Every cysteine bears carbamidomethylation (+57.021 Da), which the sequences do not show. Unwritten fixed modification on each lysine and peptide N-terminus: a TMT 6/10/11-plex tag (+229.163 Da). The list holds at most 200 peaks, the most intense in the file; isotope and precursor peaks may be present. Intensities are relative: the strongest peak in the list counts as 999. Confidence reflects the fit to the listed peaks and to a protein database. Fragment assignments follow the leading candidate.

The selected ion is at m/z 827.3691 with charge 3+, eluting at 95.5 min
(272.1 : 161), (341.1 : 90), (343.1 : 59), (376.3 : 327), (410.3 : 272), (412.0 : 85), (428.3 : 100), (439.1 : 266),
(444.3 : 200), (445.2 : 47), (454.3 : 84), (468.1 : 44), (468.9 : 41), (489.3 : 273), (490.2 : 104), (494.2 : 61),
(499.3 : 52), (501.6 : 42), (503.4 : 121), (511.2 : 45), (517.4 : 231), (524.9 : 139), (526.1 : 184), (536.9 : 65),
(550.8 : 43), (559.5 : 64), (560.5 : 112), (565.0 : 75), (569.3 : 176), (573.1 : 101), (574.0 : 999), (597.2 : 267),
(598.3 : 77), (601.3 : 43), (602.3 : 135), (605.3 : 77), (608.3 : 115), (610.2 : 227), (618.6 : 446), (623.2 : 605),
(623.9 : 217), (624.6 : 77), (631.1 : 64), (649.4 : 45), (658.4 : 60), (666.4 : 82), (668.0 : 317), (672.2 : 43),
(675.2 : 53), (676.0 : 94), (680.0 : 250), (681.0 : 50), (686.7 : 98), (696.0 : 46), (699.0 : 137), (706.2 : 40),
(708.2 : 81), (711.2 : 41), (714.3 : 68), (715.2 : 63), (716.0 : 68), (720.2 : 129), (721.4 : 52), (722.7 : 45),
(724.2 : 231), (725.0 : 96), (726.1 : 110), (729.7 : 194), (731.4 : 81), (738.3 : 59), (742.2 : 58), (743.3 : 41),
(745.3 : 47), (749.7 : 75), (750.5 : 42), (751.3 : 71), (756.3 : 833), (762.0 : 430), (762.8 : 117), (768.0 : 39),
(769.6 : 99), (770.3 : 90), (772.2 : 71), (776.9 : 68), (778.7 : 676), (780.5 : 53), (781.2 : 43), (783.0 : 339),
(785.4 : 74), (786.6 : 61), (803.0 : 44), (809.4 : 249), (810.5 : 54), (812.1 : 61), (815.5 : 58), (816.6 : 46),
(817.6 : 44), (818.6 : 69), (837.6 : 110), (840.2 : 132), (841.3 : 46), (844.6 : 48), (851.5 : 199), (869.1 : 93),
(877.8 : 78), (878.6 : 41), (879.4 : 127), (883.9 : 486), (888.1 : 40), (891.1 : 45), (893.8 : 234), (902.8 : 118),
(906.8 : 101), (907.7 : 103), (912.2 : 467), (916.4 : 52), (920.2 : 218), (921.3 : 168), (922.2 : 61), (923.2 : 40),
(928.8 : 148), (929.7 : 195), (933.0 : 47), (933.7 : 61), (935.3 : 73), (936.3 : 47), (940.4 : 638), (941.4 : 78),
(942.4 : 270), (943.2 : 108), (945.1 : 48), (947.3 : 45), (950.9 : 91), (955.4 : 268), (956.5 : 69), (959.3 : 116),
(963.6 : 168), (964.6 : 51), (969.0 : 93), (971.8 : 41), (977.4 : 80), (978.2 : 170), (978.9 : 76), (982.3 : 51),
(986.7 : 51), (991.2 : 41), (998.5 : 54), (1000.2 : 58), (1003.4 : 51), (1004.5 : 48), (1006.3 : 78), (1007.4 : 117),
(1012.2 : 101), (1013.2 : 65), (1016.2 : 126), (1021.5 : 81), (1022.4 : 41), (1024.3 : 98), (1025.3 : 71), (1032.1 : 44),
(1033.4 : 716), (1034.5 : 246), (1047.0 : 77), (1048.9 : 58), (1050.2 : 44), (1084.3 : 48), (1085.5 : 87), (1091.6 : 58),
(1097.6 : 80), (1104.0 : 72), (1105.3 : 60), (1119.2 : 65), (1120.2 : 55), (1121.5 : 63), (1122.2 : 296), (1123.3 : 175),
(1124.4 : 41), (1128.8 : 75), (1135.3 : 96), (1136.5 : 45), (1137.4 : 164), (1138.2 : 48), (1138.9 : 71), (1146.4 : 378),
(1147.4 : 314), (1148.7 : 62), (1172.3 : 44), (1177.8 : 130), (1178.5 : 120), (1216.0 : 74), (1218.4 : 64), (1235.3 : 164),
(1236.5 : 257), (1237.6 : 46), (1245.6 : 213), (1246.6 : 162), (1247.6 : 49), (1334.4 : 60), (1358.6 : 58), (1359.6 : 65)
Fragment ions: 272.1 [y2], 439.1 [y3], 526.1 [y4], 597.2 [y5], 726.1 [y6], 840.2 [y7], 955.4 [y8], 1122.2 [y9], 1235.3 [y10], 1334.4 [y11], 668.0 [y11 2+], 724.2 [y12 2+], 343.1 [b1], 444.3 [b2], 920.2 [b6], 1033.4 [b7], 1146.4 [b8], 1245.6 [b9], 623.2 [b9 2+], 1358.6 [b10], 680.0 [b10 2+], 942.4 [b14 2+], 978.2 [b15 2+], 1021.5 [b16 2+], 341.1 [y3-H3PO4], 499.3 [y5-H3PO4], 742.2 [y7-H3PO4], 1024.3 [y9-H3PO4], 1137.4 [y10-H3PO4], 1236.5 [y11-H3PO4], 574.0 [b8 2+ or b9-H3PO4 2+], 618.6 [y10 2+ or y11-H3PO4 2+], 708.2 [b4 or y6-H2O], 445.2 [b2 iso1], 598.3 [y5 iso1], 841.3 [y7 iso1], 956.5 [y8 iso1], 1025.3 [y9-H3PO4 iso1], 1034.5 [b7 iso1], 1123.3 [y9 iso1], 1147.4 [b8 iso1], 1237.6 [y11-H3PO4 iso1], 1246.6 [b9 iso1]
Putative IDs:
* LTPS(+79.97)PDIIVLS(+79.97)DNEASS(+79.97)PR (85%)
* LT(+79.97)PSPDIIVLS(+79.97)DNEASS(+79.97)PR (5%)
Same sequence; the site is what is uncertain.
Molecular formula: C94[13C]4H166N24[15N]O43P3 | Explained intensity: 36% | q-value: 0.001 | Source protein: Transcriptional repressor p66-beta (GATAD2B, Q8WXI9) | Location: 119-137 | Species: Homo sapiens | Observed mass: 2479.085 Da | Residues whose order the peaks leave open: P3-D6, P18-R19

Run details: Source species: Homo sapiens. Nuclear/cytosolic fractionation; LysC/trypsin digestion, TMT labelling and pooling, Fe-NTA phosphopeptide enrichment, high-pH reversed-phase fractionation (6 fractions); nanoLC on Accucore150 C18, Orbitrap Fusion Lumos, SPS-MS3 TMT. Conditions of this sample: strain: HEK293T; material: cells; extract: phosphopeptide enrichment (Fe-NTA); fraction: 2. The digestion used trypsin. Instrument used: Orbitrap Fusion Lumos. Fragmentation used: CID. Fragment masses are of low resolution, good to about 0.5 m/z.